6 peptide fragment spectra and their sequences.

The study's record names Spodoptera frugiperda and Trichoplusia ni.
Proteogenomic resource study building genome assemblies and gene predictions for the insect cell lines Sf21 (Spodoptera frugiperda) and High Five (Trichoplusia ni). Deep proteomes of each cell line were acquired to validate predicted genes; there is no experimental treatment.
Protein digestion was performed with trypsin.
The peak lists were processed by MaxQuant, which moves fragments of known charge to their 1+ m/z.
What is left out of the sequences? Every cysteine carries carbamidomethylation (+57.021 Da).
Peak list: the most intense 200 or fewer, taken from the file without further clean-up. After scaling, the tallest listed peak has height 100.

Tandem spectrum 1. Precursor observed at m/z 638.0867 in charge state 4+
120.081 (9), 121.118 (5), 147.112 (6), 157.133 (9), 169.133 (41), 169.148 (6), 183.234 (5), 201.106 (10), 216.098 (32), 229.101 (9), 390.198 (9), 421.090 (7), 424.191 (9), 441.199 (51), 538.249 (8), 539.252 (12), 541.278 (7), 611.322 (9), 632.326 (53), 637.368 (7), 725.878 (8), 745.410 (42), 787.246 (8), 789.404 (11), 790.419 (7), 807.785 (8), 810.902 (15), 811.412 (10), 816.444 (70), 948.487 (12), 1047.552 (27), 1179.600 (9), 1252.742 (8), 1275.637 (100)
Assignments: 147.112 [y1 +K], 390.198 [y3 +NE], 632.326 [y5 +LE], 745.410 [y6 +I], 816.444 [y7 +A], 216.098 [b2 +TN], 611.322 [b11^2], 810.902 [b15^2], 441.199 [b8-17^2], 120.081 [imm(F)]
Best hit: TNFEATHPPILIDNGLAILENEK
Estimated confidence: 90%
Other candidates: none
Mass error: +0.1 ppm; Backbone bonds with an ion: 8 of 22; Precursor neutral mass: 2548.318 Da

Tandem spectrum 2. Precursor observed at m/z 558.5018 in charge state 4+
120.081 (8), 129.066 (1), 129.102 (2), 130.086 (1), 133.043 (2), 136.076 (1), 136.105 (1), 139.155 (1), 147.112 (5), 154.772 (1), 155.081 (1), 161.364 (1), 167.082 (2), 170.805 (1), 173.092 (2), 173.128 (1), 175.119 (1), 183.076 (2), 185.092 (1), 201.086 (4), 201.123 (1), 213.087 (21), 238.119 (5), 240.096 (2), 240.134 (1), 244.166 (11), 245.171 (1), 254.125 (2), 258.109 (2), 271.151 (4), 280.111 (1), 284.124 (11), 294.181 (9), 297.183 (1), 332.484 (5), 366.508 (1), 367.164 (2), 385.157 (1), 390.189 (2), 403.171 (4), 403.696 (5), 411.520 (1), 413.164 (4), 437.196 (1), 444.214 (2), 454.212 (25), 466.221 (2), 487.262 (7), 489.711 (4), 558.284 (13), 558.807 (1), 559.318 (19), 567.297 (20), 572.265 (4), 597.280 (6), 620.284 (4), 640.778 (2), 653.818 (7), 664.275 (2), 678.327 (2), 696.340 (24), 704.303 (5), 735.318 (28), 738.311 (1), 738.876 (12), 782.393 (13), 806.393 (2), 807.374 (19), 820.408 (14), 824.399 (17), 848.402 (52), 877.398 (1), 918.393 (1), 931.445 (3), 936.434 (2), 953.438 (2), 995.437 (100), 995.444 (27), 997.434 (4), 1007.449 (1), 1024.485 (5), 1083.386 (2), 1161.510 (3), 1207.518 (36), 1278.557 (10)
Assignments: 147.112 [y1 +K], 294.181 [y2 +F], 454.212 [y3 +C], 567.297 [y4 +I], 696.340 [y5 +E], 824.399 [y6 +Q], 953.438 [y7 +E], 1024.485 [y8 +A], 271.151 [b2 +NR], 620.284 [b5 +PHD], 735.318 [b6 +D], 848.402 [b7 +I], 995.437 [b8 +M(ox)], 332.484 [b8^3], 1207.518 [b10 +PD], 1278.557 [b11 +A], 704.303 [b12^2 +E], 129.102 [y1-18], 130.086 [y1-17], 678.327 [y5-18], 806.393 [y6-18], 807.374 [y6-17], 403.696 [y6-18^2], 1007.449 [y8-17], 254.125 [b2-17], 931.445 [b8-64], 489.711 [b8-17^2], 820.408 [a7], 173.092 [internal AE-28], 183.076 [internal AE-18], 185.092 [internal PD-28], 201.086 [internal AE], 213.087 [internal PD], 240.096 [internal EQ-18], 258.109 [internal EQ], 284.124 [internal PDA], 413.164 [internal PDAE], 120.081 [imm(F)], 133.043 [imm(C(cam))]
Best hit: NRPHDDIM(ox)PDAEQEICFK
Estimated confidence: 98%
Other candidates: none
Mass error: -0.1 ppm; Backbone bonds with an ion: 13 of 17; Precursor neutral mass: 2229.978 Da

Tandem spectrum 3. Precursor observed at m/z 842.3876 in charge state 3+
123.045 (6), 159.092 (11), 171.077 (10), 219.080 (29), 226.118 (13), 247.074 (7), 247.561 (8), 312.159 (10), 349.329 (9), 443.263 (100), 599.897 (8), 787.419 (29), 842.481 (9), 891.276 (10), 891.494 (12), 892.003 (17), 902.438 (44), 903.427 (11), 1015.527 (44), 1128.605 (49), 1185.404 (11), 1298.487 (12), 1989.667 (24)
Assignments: 443.263 [y4], 787.419 [y7 +GTW], 902.438 [y8 +D], 1015.527 [y9 +I], 1128.605 [y10 +L], 247.074 [b2 +DM], 1185.404 [b10], 1298.487 [b11 +L], 891.276 [b8-17], 219.080 [a2], 226.118 [internal PQ], 159.092 [imm(W)]
Best hit: DMENDTDSYNLVLIDGTWPQAK
Estimated confidence: 90%
Other candidates: none
Mass error: -0.7 ppm; Backbone bonds with an ion: 8 of 21; Precursor neutral mass: 2524.141 Da

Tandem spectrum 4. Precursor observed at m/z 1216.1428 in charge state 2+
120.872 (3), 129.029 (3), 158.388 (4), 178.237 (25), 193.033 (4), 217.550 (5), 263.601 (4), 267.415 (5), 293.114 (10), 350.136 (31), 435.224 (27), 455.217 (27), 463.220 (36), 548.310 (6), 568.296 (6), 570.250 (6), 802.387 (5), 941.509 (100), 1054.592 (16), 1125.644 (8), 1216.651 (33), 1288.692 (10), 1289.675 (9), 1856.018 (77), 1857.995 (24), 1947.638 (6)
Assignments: 941.509 [y9], 1054.592 [y10 +I], 1288.692 [y12 +YA], 293.114 [b2 +YE], 350.136 [b3 +G], 463.220 [b4 +I], 435.224 [a4], 455.217 [internal PELD], 568.296 [internal PELDI], 570.250 [internal PSQEGA]
Best hit: YEGIIPELDIYAIPSQEGAPKK
Estimated confidence: 90%
Other candidates: none
Mass error: +1.2 ppm; Backbone bonds with an ion: 6 of 21; Precursor neutral mass: 2430.271 Da

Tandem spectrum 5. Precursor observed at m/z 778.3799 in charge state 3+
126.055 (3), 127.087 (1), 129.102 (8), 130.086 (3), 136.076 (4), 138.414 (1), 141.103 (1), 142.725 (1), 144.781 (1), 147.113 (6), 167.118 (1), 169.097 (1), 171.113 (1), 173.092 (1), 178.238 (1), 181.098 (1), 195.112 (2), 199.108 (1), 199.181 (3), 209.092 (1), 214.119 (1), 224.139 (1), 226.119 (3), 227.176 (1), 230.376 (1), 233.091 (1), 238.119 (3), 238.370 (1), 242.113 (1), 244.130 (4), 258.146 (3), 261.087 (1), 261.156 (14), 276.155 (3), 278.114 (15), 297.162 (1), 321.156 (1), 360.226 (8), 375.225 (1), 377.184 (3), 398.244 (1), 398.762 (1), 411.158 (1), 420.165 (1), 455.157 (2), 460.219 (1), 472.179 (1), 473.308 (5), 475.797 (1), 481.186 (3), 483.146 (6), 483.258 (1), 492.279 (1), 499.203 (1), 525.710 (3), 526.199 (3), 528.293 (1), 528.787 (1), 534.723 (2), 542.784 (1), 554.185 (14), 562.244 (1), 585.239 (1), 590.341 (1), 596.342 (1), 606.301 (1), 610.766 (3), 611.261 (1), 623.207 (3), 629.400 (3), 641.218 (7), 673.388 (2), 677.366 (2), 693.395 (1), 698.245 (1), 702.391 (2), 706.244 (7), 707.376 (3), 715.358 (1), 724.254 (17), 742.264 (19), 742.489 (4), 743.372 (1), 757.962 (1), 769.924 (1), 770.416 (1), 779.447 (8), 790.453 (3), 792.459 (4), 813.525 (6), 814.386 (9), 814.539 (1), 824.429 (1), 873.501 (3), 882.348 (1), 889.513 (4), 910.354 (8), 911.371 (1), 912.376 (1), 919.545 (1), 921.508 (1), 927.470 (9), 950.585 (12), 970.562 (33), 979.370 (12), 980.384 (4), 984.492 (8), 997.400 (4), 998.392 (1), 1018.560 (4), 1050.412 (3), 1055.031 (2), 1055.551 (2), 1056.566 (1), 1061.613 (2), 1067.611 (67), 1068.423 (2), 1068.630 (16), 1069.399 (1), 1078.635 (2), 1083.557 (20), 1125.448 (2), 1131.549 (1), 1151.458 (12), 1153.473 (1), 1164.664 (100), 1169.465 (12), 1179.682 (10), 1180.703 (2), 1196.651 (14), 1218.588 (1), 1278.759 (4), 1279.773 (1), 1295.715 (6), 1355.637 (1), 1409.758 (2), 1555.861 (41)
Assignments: 147.113 [y1 +K], 276.155 [y2 +E], 375.225 [y3 +V], 673.388 [y6 +NAL], 873.501 [y8 +SI], 970.562 [y9 +P], 1067.611 [y10 +P], 1164.664 [y11 +P], 483.146 [b4], 554.185 [b5 +A], 641.218 [b6 +S], 742.264 [b7 +T], 420.165 [b8^2 +P], 910.354 [b9 +A], 499.203 [b10^2 +S], 1068.423 [b11 +A], 1169.465 [b12 +T], 585.239 [b12^2], 129.102 [y1-18], 130.086 [y1-17], 258.146 [y2-18], 623.207 [b6-18], 724.254 [b7-18], 411.158 [b8-18^2], 979.370 [b10-18], 1050.412 [b11-18], 525.710 [b11-18^2], 1151.458 [b12-18], 141.103 [internal PA-28], 167.118 [internal PP-28], 169.097 [internal PA], 171.113 [internal TP-28], 173.092 [internal AT], 181.098 [internal TP-18], 195.112 [internal PP], 199.108 [internal TP], 483.258 [internal PSINA], 492.279 [internal PPPSI], 596.342 [internal PSINAL]
Best hit: DDDHASTPASATPPPSINALVEK
Estimated confidence: 99%
Other candidates: none
Mass error: -0.2 ppm; Backbone bonds with an ion: 16 of 22; Precursor neutral mass: 2332.118 Da

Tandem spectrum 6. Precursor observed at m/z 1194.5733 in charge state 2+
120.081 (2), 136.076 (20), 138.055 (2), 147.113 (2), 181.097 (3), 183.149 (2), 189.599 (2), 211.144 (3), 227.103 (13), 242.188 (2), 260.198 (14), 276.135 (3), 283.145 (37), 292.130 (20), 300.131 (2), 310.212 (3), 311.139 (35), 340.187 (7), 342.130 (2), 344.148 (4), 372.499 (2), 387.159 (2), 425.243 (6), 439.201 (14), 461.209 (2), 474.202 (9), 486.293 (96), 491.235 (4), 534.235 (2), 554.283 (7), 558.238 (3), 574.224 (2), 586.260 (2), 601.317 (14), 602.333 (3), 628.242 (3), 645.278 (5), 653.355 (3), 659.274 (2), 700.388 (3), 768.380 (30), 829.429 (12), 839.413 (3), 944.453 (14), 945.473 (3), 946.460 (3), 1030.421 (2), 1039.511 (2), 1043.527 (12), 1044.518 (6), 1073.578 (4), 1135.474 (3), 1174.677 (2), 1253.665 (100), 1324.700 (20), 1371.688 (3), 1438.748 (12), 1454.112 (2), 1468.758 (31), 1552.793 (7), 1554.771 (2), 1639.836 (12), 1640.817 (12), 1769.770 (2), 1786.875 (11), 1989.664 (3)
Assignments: 147.113 [y1 +K], 260.198 [y2 +I], 486.293 [y4 +PE], 601.317 [y5 +D], 700.388 [y6 +V], 829.429 [y7 +E], 944.453 [y8 +D], 1043.527 [y9 +V], 1253.665 [y11 +PI], 1324.700 [y12 +A], 1438.748 [y13 +N], 1552.793 [y14 +N], 1639.836 [y15 +S], 1786.875 [y16 +F], 1039.511 [y18^2 +YQ], 311.139 [b2 +YF], 474.202 [b3 +Y], 1135.474 [b9], 242.188 [y2-18], 768.380 [y14-17^2], 283.145 [a2], 183.149 [internal PI-28], 211.144 [internal PI], 227.103 [internal PE], 276.135 [internal QF], 292.130 [internal YQ], 300.131 [internal NNA], 310.212 [internal PIV], 340.187 [internal PEI], 342.130 [internal DPE], 344.148 [internal VDE], 387.159 [internal SNNA], 425.243 [internal PIVD], 439.201 [internal FYQ], 554.283 [internal PIVDE], 653.355 [internal PIVDEV], 120.081 [imm(F)], 136.076 [imm(Y)]
Best hit: YFYQFSNNAPIVDEVDPEIK
Estimated confidence: 99%
Other candidates: none
Mass error: -0.0 ppm; Backbone bonds with an ion: 16 of 19; Precursor neutral mass: 2387.132 Da